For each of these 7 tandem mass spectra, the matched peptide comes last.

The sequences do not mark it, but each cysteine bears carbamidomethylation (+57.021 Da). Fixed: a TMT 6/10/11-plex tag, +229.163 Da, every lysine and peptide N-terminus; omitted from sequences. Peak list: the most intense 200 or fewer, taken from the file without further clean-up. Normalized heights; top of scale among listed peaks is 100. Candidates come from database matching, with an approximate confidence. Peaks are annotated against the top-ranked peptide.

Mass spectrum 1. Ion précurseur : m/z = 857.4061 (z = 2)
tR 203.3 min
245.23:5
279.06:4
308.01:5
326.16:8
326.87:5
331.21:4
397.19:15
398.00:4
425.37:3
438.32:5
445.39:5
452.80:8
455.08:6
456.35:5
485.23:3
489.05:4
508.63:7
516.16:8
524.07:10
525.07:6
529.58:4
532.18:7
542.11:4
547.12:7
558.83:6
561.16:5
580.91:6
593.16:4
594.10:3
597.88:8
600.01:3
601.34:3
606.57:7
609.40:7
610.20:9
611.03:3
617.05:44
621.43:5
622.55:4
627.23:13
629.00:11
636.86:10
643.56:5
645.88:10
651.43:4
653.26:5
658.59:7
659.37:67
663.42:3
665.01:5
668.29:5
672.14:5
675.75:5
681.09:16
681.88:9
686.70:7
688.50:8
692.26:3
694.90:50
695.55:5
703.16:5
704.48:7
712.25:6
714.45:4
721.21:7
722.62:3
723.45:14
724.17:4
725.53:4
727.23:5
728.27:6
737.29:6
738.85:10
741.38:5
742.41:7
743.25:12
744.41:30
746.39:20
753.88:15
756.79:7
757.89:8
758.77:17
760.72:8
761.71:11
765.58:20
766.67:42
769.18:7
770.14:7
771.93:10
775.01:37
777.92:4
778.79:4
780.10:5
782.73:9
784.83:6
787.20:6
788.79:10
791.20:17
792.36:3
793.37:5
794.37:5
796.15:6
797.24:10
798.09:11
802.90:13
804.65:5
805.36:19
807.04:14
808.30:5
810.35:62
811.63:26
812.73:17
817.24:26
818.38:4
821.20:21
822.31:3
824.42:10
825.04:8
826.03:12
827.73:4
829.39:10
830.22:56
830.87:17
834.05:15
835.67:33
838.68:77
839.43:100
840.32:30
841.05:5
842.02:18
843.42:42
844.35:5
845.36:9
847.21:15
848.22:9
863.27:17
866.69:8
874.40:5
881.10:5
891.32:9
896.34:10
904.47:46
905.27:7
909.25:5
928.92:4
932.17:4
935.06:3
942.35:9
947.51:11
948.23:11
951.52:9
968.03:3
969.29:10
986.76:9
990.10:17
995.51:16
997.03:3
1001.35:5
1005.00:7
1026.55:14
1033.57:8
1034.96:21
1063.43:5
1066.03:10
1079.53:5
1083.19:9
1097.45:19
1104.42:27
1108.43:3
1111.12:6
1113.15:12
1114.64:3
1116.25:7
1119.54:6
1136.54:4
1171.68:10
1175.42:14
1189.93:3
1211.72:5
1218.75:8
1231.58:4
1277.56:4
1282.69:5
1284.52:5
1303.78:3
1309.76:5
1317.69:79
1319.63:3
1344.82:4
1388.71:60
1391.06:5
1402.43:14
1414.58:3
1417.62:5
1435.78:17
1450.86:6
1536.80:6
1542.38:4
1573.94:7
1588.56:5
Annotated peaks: 326.16 -> y2, 397.19 -> y3, 398.00 -> y3 isotope, 610.20 -> y5, 611.03 -> y5 isotope, 805.36 -> b5, 810.35 -> y7, 904.47 -> b6, 905.27 -> b6 isotope, 1033.57 -> b7, 1079.53 -> y10-H2O, 1097.45 -> y10, 1104.42 -> b8, 1317.69 -> b10, 1388.71 -> b11
Candidate sequences:
1. NSWSTVEANVACF (prob. 99%)
Modified residues: only the fixed ones
Calculated mass: 1712.8031 Da
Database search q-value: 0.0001
Taxon: Rattus norvegicus
Termini: one end was not made by the enzyme

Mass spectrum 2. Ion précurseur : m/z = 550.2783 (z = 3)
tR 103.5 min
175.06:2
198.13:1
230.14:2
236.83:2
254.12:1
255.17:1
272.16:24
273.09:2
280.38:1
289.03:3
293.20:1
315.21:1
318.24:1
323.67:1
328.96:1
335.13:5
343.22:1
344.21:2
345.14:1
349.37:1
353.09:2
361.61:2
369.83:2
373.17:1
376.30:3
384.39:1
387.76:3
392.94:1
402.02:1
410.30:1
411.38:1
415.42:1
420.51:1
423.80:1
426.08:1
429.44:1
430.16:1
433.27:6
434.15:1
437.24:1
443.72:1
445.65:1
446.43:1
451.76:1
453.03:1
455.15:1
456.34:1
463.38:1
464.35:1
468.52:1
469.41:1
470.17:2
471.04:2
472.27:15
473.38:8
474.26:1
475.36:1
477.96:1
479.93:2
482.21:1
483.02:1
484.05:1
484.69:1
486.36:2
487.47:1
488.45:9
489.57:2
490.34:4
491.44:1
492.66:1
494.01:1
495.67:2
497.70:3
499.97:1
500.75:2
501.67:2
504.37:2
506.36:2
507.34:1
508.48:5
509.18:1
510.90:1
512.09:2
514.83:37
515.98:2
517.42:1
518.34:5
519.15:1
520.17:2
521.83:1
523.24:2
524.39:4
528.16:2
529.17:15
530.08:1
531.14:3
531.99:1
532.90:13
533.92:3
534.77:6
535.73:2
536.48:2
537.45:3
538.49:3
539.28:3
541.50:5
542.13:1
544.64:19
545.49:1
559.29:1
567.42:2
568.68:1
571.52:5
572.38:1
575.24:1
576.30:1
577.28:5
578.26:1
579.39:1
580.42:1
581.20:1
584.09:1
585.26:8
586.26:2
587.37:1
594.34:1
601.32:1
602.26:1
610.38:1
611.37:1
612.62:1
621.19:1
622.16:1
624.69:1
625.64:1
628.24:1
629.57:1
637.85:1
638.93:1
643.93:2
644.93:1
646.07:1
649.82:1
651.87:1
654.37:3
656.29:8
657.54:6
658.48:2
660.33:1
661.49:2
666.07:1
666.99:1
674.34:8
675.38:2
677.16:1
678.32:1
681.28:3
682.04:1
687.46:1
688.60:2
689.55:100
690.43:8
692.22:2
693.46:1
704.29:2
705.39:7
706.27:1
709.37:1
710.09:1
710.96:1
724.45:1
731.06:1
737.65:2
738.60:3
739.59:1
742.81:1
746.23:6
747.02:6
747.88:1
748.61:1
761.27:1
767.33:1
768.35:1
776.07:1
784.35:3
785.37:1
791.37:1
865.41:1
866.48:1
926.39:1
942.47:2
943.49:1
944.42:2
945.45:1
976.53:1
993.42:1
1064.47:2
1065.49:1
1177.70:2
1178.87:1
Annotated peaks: 335.13 -> y2, 433.27 -> b5^2, 472.27 -> y3 or b2-H2O, 488.45 -> b6-H2O^2, 490.34 -> b2, 491.44 -> b2 isotope, 532.90 -> b7^2, 544.64 -> parent-H2O^3, 577.28 -> b3, 578.26 -> b3 isotope, 585.26 -> y4, 586.26 -> y4 isotope, 656.29 -> y5, 705.39 -> b4, 706.27 -> b4 isotope, 784.35 -> y6, 785.37 -> y6 isotope
Candidate sequences:
1. LFSQCQAIHCR (prob. 99%)
Modified residues: only the fixed ones
Calculated mass: 1647.8177 Da
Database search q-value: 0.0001
Taxon: Rattus norvegicus
Termini: one end was not made by the enzyme

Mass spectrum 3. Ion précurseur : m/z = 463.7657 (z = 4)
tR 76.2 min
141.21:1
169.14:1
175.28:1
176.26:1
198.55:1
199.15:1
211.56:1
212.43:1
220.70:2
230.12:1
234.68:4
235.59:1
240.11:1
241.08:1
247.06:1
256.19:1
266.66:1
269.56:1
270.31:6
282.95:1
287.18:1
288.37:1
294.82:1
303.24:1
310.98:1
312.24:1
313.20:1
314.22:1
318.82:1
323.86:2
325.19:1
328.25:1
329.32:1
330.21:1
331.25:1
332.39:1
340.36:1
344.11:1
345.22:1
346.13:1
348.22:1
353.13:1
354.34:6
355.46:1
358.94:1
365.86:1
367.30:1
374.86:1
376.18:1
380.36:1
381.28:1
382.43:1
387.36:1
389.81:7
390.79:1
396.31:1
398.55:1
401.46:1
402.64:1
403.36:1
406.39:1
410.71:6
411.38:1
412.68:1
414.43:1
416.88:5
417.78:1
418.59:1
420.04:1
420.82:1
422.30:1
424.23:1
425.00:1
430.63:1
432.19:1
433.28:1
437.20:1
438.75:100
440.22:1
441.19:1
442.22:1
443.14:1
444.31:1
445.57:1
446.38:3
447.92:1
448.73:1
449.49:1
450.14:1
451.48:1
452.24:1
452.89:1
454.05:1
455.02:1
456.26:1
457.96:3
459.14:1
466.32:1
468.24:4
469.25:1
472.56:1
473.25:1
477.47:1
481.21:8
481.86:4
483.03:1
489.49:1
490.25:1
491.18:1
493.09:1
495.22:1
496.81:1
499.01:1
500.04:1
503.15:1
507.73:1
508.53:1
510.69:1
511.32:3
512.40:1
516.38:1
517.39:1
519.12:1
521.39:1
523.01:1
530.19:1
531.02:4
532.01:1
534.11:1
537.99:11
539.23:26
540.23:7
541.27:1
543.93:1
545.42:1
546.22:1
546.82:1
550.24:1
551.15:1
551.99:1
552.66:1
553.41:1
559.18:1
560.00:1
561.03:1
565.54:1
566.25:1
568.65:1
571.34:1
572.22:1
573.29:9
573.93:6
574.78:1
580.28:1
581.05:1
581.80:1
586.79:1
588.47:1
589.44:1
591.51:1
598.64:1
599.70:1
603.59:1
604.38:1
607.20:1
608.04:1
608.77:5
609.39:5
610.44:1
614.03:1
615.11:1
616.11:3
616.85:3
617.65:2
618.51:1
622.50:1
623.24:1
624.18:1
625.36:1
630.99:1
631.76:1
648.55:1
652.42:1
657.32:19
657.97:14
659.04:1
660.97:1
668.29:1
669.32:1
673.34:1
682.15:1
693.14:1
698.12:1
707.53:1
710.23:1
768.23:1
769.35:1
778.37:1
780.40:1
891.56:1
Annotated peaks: 234.68 -> b2^2, 270.31 -> b3^2, 323.86 -> y4^2, 354.34 -> b5^2, 389.81 -> b6^2, 416.88 -> y6^2, 438.75 -> y11^3, 446.38 -> b7^2, 468.24 -> b2, 469.25 -> b2 isotope, 481.21 -> y7^2, 537.99 -> y8^2, 539.23 -> b3, 540.23 -> b3 isotope, 573.29 -> y9^2, 608.77 -> y10^2, 657.32 -> y11^2
Candidate sequences:
1. THAPAALEADRGGK (prob. 99%)
Modified residues: only the fixed ones
Calculated mass: 1851.0368 Da
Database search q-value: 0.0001
Termini: one end was not made by the enzyme

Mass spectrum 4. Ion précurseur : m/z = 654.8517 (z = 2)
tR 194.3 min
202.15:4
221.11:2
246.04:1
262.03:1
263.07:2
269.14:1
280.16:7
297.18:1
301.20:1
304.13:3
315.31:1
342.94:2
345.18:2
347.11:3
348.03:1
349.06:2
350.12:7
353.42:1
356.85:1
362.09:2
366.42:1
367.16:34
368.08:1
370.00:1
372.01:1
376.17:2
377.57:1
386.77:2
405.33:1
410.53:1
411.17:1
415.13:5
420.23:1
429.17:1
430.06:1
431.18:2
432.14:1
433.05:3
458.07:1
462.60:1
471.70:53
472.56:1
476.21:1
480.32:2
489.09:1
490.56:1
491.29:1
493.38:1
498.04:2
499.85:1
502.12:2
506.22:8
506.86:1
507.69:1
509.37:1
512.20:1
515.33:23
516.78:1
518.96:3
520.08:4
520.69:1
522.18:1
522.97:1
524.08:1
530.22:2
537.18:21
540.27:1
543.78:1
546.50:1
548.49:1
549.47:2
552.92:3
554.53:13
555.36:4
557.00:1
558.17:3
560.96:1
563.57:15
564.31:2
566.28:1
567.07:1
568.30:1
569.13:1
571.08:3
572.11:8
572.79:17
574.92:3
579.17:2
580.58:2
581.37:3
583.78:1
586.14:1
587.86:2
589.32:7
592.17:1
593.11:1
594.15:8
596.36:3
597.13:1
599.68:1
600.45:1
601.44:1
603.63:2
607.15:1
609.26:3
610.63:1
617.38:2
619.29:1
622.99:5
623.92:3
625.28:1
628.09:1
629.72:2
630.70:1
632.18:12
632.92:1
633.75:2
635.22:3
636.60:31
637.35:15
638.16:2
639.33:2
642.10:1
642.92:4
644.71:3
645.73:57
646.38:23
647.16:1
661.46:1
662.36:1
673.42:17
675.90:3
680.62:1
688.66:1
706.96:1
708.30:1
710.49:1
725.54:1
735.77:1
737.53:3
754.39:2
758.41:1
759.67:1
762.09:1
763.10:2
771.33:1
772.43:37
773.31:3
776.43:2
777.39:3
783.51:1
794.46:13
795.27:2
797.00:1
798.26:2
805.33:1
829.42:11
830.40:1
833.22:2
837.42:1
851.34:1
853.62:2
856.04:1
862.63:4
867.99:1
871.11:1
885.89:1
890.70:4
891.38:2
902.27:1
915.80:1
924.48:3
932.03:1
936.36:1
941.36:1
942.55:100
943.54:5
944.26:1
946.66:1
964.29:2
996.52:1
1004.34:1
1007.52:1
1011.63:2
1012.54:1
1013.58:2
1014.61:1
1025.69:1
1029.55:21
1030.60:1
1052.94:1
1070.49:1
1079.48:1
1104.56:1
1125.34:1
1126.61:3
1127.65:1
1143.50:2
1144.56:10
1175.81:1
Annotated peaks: 263.07 -> y2-NH3, 280.16 -> y2, 345.18 -> b1, 350.12 -> y3-NH3, 367.16 -> y3, 368.08 -> y3 isotope, 515.33 -> b3, 537.18 -> y5, 645.73 -> parent-H2O^2, 673.42 -> b5, 737.53 -> y7, 772.43 -> b6, 773.31 -> b6 isotope, 776.43 -> y8-H2O, 777.39 -> y8-NH3, 794.46 -> y8, 795.27 -> y8 isotope, 829.42 -> b7, 830.40 -> b7 isotope, 924.48 -> b8-H2O, 942.55 -> b8, 943.54 -> b8 isotope, 1011.63 -> b9-H2O, 1012.54 -> b9-H2O isotope, 1029.55 -> b9, 1030.60 -> b9 isotope, 1126.61 -> b10-NH3, 1127.65 -> b10-NH3 isotope, 1143.50 -> b10
Candidate sequences:
1. DGIGTVGISNF (prob. 99%)
Modified residues: only the fixed ones
Calculated mass: 1307.6924 Da
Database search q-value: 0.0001
Termini: one end was not made by the enzyme

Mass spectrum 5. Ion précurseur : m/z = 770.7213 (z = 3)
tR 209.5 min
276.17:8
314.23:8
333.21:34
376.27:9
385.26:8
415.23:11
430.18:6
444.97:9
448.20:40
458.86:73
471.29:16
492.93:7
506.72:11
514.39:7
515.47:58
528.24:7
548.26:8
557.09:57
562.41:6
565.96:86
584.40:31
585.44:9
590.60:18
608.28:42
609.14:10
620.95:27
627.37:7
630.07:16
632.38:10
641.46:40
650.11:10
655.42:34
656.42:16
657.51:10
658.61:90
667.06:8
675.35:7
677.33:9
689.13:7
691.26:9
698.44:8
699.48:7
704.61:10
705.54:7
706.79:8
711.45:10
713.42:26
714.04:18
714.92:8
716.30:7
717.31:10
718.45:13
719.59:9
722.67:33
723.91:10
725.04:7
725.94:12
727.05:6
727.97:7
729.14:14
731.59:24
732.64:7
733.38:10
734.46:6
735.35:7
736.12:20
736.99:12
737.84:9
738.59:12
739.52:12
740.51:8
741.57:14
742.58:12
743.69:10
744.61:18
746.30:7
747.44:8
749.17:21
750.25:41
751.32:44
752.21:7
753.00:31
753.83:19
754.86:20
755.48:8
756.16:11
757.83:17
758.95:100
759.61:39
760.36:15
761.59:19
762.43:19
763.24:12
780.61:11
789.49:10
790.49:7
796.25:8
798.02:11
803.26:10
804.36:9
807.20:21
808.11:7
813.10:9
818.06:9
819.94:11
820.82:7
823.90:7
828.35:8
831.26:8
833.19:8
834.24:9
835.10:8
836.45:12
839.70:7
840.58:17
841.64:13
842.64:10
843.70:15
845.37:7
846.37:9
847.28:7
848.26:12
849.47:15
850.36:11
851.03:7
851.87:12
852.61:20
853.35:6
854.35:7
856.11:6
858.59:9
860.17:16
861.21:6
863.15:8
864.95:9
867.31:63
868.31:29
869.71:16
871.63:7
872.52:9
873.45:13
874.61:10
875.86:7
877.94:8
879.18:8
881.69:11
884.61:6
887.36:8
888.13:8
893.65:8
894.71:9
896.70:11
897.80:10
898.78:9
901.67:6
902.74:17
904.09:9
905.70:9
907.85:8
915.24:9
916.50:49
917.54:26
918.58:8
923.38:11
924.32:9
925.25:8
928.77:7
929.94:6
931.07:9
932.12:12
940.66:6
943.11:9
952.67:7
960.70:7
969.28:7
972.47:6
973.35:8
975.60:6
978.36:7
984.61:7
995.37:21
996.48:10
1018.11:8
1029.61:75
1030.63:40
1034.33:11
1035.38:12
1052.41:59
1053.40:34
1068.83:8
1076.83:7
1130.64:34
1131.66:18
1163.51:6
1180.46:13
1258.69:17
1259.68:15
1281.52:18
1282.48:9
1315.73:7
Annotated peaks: 276.17 -> y2, 333.21 -> y3, 430.18 -> y4-H2O, 448.20 -> y4, 471.29 -> b3, 557.09 -> b9-H2O^2, 565.96 -> b9^2, 584.40 -> b4, 585.44 -> b4 isotope, 608.28 -> y5, 609.14 -> y5 isotope, 630.07 -> b10^2, 641.46 -> y11^2, 655.42 -> b5, 656.42 -> b5 isotope, 658.61 -> b11^2, 722.67 -> b12^2, 828.35 -> y14^2, 867.31 -> y7, 868.31 -> y7 isotope, 916.50 -> b7, 917.54 -> b7 isotope, 932.12 -> b15^2, 978.36 -> y8-NH3, 995.37 -> y8, 996.48 -> y8 isotope, 1018.11 -> b17^2, 1029.61 -> b8, 1030.63 -> b8 isotope, 1052.41 -> y9, 1053.40 -> y9 isotope, 1130.64 -> b9, 1131.66 -> b9 isotope, 1180.46 -> y10, 1258.69 -> b10, 1259.68 -> b10 isotope, 1281.52 -> y11, 1282.48 -> y11 isotope, 1315.73 -> b11
Candidate sequences:
1. GALLANFLTQGQVCCN[+0.9840]GTR (prob. 98%)
Modified residues: deamidation on N16
Calculated mass: 2309.1459 Da
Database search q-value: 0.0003
Taxon: Rattus norvegicus

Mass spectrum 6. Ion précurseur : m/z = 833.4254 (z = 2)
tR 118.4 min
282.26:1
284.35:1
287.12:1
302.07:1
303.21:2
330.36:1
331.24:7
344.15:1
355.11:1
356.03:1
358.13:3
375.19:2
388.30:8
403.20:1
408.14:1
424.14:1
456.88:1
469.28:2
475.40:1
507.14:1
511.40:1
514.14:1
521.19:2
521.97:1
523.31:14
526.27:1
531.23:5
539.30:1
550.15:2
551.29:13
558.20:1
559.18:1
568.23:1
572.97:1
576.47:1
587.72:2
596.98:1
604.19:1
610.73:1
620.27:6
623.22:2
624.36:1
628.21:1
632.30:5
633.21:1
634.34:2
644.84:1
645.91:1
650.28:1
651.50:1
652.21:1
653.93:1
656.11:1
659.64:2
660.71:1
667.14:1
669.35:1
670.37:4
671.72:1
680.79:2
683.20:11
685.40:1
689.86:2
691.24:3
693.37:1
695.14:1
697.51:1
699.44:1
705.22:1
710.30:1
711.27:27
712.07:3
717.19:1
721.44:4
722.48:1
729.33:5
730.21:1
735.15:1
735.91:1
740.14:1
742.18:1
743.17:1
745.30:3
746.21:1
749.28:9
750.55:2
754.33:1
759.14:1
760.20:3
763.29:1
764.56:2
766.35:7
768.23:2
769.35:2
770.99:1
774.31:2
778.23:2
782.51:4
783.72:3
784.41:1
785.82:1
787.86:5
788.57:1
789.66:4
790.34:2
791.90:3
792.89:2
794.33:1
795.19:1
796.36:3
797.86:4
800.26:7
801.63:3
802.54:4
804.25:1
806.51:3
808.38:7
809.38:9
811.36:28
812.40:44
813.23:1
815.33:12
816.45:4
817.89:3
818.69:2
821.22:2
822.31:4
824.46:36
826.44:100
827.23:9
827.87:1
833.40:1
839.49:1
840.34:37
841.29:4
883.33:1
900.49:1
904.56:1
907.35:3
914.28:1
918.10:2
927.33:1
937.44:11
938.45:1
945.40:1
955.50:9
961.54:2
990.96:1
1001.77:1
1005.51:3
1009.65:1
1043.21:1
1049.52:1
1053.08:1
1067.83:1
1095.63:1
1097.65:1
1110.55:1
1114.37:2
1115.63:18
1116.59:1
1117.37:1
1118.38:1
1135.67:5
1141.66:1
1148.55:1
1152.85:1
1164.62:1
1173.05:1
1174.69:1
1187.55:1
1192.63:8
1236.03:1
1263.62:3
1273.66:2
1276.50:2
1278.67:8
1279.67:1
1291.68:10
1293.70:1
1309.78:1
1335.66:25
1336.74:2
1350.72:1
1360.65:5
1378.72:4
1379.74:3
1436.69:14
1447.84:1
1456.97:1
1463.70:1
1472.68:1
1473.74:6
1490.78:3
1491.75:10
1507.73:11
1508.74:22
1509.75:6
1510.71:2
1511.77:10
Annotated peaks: 303.21 -> a1, 331.24 -> b1, 358.13 -> y3-NH3, 375.19 -> y3, 388.30 -> b2, 523.31 -> a3, 531.23 -> y5, 551.29 -> b3, 632.30 -> y6, 633.21 -> y6 isotope, 711.27 -> b4, 712.07 -> b4 isotope, 809.38 -> y8-NH3, 812.40 -> a5, 822.31 -> b5-H2O, 824.46 -> parent-H2O^2, 826.44 -> y8, 840.34 -> b5, 841.29 -> b5 isotope, 937.44 -> b6, 938.45 -> b6 isotope, 955.50 -> y9, 1115.63 -> y10, 1116.59 -> y10 isotope, 1135.67 -> b8, 1192.63 -> b9, 1263.62 -> a10, 1273.66 -> b10-H2O, 1278.67 -> y11, 1279.67 -> y11 isotope, 1291.68 -> b10, 1335.66 -> y12, 1336.74 -> y12 isotope, 1360.65 -> b11-H2O, 1378.72 -> b11, 1379.74 -> b11 isotope, 1473.74 -> b12-H2O, 1491.75 -> b12
Candidate sequences:
1. TGYCEPPTGVSLR (prob. 99%)
Modified residues: only the fixed ones
Calculated mass: 1664.8395 Da
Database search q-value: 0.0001
Taxon: Rattus norvegicus
Termini: one end was not made by the enzyme

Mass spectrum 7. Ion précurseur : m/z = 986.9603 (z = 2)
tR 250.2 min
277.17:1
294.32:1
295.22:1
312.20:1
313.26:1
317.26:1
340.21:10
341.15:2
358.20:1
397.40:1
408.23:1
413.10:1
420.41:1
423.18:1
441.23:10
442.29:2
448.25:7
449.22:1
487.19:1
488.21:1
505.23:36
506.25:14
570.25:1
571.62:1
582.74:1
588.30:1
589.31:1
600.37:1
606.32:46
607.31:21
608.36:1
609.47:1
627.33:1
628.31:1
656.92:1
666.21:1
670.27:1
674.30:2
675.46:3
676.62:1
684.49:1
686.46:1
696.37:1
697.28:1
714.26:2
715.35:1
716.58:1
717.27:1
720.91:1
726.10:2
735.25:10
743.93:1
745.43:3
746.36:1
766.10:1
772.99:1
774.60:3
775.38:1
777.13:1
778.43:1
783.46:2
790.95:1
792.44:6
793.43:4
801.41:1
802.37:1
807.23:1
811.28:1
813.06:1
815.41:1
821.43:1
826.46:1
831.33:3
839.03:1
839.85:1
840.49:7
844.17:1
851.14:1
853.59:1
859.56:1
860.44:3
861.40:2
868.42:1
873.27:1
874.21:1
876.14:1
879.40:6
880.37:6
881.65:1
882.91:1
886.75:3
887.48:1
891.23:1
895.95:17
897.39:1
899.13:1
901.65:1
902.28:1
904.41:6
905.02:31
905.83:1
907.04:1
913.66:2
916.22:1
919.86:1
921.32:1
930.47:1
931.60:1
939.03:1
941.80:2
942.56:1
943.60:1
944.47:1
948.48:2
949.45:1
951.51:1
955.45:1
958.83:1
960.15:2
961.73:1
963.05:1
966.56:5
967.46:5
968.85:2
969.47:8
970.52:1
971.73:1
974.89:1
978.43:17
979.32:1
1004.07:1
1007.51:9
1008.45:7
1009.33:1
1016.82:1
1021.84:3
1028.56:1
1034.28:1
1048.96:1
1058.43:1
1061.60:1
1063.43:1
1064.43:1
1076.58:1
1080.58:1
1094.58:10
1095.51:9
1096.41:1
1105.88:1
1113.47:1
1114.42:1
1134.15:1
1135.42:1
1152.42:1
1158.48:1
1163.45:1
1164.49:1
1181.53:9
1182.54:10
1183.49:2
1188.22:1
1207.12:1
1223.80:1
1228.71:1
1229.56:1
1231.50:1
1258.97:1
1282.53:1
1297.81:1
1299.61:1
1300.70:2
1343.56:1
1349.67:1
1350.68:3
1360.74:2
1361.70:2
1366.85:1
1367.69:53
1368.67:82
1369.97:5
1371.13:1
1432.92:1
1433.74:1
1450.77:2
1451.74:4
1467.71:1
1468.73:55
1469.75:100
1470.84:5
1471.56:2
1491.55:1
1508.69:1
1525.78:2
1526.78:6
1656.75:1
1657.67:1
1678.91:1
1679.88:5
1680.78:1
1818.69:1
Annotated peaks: 448.25 -> b2, 449.22 -> b2 isotope, 505.23 -> y4, 506.25 -> y4 isotope, 606.32 -> y5, 607.31 -> y5 isotope, 745.43 -> b5, 746.36 -> b5 isotope, 792.44 -> y6, 793.43 -> y6 isotope, 860.44 -> b6, 879.40 -> y7, 966.56 -> y8, 1007.51 -> b7, 1094.58 -> b8, 1181.53 -> b9, 1367.69 -> b10, 1468.73 -> b11, 1525.78 -> y13
Candidate sequences:
1. SMPEADFSSWTPLEF (prob. 99%)
Modified residues: only the fixed ones
Calculated mass: 1971.9127 Da
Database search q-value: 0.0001
Taxon: Rattus norvegicus
Termini: one end was not made by the enzyme

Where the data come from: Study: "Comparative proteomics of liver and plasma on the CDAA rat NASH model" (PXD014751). This one is from Rattus norvegicus. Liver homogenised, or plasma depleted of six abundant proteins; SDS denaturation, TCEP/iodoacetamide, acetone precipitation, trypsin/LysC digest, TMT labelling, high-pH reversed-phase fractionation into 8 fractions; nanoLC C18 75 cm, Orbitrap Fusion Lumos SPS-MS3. Recorded for this sample: strain: Han Wistar (RjHan:WI); time: 12 weeks on diet; diet: CDAA and CSAA animals mixed in one TMT plex. Protease: trypsin. Fragmentation: CID; instrument: Orbitrap Fusion Lumos. The fragment scans are low resolution (about ±0.5 m/z).